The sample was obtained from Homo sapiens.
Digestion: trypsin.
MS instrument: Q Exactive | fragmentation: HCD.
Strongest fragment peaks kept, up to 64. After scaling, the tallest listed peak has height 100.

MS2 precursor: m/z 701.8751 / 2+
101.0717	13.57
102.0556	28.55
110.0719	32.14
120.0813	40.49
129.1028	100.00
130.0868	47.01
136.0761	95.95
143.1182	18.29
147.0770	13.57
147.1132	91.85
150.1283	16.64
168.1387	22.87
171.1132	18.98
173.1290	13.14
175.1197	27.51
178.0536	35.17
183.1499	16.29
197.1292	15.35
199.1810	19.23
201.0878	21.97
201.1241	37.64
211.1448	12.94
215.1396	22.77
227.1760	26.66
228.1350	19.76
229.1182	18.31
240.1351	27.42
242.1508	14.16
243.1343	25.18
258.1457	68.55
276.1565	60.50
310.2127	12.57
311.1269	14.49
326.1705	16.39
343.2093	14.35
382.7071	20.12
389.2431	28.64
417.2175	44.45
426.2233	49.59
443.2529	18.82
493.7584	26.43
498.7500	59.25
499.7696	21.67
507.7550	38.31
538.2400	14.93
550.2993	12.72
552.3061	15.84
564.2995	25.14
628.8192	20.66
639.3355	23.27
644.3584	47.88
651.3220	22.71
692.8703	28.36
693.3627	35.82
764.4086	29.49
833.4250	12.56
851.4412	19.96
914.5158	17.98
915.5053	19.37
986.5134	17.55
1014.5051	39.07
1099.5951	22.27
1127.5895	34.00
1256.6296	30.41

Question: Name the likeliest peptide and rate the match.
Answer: YMKDLISYLEK
Reliability: 99%

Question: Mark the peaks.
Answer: [(147.1132, "y1"), (276.1565, "y2"), (389.2431, "y3"), (552.3061, "y4"), (639.3355, "y5"), (538.2400, "b4"), (651.3220, "b5"), (764.4086, "b6"), (382.7071, "b6++"), (851.4412, "b7"), (426.2233, "b7++"), (1014.5051, "b8"), (507.7550, "b8++"), (1127.5895, "b9"), (564.2995, "b9++"), (1256.6296, "b10"), (628.8192, "b10++"), (129.1028, "y1-H2O"), (130.0868, "y1-NH3"), (258.1457, "y2-H2O"), (833.4250, "b7-H2O"), (417.2175, "b7-H2O++"), (498.7500, "b8-H2O++"), (986.5134, "a8"), (1099.5951, "a9"), (692.8703, "precursor-H2O++"), (693.3627, "precursor-NH3++"), (173.1290, "internal IS-CO"), (199.1810, "internal LI-CO"), (201.1241, "internal IS"), (215.1396, "internal LE-CO"), (227.1760, "internal LI"), (229.1182, "internal DL"), (243.1343, "internal LE"), (102.0556, "imm E"), (136.0761, "imm Y")]

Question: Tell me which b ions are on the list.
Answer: b4, b5, b6, b7, b8, b9 and b10.

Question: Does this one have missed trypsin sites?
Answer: Uncut after K3; total 1.

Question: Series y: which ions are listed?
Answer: y1, y2, y3, y4 and y5.